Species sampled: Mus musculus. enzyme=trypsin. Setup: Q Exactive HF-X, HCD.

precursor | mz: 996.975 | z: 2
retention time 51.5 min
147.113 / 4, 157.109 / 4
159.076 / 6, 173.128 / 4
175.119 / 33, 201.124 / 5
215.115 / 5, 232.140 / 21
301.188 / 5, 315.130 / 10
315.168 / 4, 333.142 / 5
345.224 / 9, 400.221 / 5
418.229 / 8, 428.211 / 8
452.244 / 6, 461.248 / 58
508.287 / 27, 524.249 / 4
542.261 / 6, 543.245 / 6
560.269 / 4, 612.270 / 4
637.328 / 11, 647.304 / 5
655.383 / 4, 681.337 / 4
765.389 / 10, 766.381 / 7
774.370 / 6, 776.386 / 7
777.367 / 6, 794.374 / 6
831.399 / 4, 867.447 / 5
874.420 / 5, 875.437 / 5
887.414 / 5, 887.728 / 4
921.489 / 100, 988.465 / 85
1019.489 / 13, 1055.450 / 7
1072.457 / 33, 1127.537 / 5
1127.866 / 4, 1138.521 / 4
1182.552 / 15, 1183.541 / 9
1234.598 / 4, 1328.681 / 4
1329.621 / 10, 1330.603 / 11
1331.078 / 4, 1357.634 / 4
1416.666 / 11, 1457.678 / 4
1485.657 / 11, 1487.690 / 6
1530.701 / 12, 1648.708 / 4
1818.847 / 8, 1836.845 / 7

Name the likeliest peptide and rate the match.
TGSSLNSFYDQREYIGR [99%]

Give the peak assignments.
157.109: y1-H2O+
159.076: b2+
173.128: int SL-CO
175.119: y1+
201.124: int SL
215.115: y2-NH3+
232.140: y2+
315.130: b4-H2O+
315.168: int SLN
333.142: b4+
345.224: y3+
428.211: b5-H2O+
508.287: y4+
542.261: b6-H2O+
543.245: b6-NH3+
560.269: b6+
637.328: y5+
647.304: b7+
774.370: y12++
794.374: b8+
874.420: y14++
921.489: y7+
988.465: parent-NH3++
1019.489: y8-NH3+
1055.450: b10-NH3+
1072.457: b10+
1182.552: y9-NH3+
1329.621: y10-NH3+
1416.666: y11-NH3+
1485.657: b13+
1530.701: y12-NH3+
1648.708: b14+
1818.847: b16+

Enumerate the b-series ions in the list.
b2, b4, b6, b7, b8, b10, b13, b14 and b16.

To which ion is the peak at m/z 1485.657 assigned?
The ion at m/z 1485.657 is b13+, corresponding to the first 13 residues (TGSSLNSFYDQRE), charge 1+.

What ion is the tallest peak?
For m/z 921.489, the assignment is y7+: the last 7 residues (QREYIGR), charge 1+.

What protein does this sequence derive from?
E3 SUMO-protein ligase RanBP2 (Ranbp2, Q9ERU9), residues 585 to 601.